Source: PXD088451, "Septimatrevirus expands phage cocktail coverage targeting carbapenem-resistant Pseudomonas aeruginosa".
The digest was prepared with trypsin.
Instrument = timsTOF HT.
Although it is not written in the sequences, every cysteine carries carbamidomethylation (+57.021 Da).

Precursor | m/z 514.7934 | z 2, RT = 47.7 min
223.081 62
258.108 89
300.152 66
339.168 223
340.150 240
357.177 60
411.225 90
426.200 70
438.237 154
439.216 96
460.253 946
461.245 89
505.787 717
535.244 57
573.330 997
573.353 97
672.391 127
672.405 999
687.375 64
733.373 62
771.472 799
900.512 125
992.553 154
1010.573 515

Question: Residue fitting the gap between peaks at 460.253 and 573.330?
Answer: With a residue mass of 113.084, leucine or isoleucine (L/I) matches the gap of 113.077.

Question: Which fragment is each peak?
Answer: {"y4+": 460.253, "y5+": 573.330, "y6+": 672.405, "y7+": 771.472, "y8+": 900.512, "b2+": 258.108, "b3+": 357.177, "b3-H2O+": 339.168, "b3-NH3+": 340.150, "b4-H2O+": 438.237, "b4-NH3+": 439.216, "precursor-H2O++": 505.787}

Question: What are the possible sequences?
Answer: QEVVLGEVR
Certainty: confident